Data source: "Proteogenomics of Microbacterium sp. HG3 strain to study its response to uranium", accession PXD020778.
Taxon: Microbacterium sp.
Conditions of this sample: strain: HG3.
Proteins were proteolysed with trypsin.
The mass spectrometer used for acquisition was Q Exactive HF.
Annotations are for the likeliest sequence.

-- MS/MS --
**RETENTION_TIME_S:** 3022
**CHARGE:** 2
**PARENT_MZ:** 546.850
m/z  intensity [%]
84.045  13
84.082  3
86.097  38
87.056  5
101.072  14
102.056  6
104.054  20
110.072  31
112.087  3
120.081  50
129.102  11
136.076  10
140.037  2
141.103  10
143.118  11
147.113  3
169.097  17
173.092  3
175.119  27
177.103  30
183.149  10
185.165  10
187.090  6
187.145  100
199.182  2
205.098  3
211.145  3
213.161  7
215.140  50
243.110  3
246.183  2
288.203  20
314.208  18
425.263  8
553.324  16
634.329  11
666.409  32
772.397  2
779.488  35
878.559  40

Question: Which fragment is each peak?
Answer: y1 +R = 175.119, y2 +L = 288.203, y3 +H = 425.263, y4 +Q = 553.324, y5 +L = 666.409, y6 +L = 779.488, y7 +V = 878.559, b2 +TI = 215.140, b3 +V = 314.208, a2 = 187.145, IV-28 internal = 185.165, IV internal = 213.161, Imm-Q-17 = 84.045, Imm-L/I = 86.097, Imm-Q = 101.072, Imm-H = 110.072, Imm-R-17 = 112.087

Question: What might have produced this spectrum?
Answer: TIVLLQHLR [almost certain]

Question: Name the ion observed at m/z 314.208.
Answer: Assignment for m/z 314.208: b3, i.e. the first 3 residues (TIV), charge 1+.

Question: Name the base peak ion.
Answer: m/z 187.145 is due to a2, that is, the first 2 residues (TI), charge 1+, minus CO.